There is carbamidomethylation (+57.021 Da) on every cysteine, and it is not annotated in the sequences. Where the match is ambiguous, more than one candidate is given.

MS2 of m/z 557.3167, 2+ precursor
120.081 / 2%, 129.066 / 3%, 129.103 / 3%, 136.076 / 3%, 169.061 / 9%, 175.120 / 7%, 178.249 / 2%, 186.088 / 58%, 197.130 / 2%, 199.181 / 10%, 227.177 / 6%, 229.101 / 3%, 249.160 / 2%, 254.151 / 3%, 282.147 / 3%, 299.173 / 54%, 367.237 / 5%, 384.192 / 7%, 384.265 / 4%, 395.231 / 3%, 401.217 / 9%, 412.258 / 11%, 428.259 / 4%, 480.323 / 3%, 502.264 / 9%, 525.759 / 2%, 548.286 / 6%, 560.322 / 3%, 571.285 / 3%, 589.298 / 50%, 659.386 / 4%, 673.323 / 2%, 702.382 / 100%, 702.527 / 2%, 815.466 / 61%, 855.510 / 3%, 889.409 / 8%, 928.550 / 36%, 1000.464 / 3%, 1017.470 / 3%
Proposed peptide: GQLIISTPER
Confidence: 99%
PTMs: none
Elemental formula: C48H84N14O16
Explained intensity: 86%
Bonds covered: 7 of 9
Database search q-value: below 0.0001
Source protein: U5 small nuclear ribonucleoprotein 200 kDa helicase (snrp-200, Q9U2G0)
Protein's organism: Caenorhabditis elegans
Observed mass: 1112.619 Da
Residues whose order the peaks leave open: G1-Q2, P8-E9
Peak identities: 169.061 [b2-NH3], 175.120 [y1], 186.088 [b2], 199.181 [internal LI-CO], 227.177 [internal LI], 282.147 [b3-NH3], 299.173 [b3], 384.192 [y3-NH3], 384.265 [a4], 395.231 [b4-NH3], 401.217 [y3], 412.258 [b4], 502.264 [y4], 571.285 [y5-H2O], 589.298 [y5], 702.382 [y6], 815.466 [y7], 928.550 [y8]

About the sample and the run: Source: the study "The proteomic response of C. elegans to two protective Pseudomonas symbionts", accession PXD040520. The biological material was derived from Caenorhabditis elegans. Sample conditions: material: whole body; genotype: wild type; treatment: Pseudomonas lurida MYb11; time: 12 h post L4 (young adult); medium: peptone-free medium plates. The digest was prepared with trypsin. The instrument in this experiment was Orbitrap Fusion Lumos; ions were fragmented by HCD.